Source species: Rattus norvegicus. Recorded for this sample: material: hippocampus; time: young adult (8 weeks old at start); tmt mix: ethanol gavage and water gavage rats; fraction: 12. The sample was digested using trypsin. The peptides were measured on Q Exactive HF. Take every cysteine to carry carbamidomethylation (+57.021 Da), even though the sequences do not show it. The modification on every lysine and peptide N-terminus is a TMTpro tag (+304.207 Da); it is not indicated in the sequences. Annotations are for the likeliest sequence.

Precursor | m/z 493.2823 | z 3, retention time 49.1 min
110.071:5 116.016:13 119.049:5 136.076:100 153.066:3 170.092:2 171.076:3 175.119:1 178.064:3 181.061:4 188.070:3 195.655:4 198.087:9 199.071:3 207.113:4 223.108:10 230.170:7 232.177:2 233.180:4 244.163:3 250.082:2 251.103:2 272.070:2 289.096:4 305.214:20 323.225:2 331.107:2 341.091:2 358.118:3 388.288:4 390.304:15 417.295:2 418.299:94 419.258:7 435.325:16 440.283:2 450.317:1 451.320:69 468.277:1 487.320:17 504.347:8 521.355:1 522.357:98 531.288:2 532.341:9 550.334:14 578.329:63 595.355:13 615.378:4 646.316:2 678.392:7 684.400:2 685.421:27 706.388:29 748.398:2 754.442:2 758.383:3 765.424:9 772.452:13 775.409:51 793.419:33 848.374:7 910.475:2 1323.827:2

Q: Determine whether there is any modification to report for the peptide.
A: No, nothing to report.

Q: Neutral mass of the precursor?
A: Evaluating 3 × (m/z − 1.00728) gives 1476.825 Da.

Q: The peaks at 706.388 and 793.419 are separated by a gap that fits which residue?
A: The peaks are 87.031 apart, matching serine (S) with residue mass 87.032.

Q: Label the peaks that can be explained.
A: 451.320 y1 +K; 522.357 y2 +A; 685.421 y3 +Y; 772.452 y4 +S; 418.299 b1 +L; 578.329 b2 +C; 706.388 b3 +Q; 793.419 b4 +S; 504.347 y2-H2O; 754.442 y4-H2O; 775.409 b4-H2O; 390.304 a1; 550.334 a2; 678.392 a3; 765.424 a4; 223.108 internal SY-CO; 251.103 internal SY; 289.096 internal CQ; 136.076 imm Y; 305.214 tag ion

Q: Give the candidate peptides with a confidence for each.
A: LCQSYAK
Estimated confidence: firm, 99%
Other contenders: nothing close

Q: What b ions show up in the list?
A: b1, b2, b3 and b4.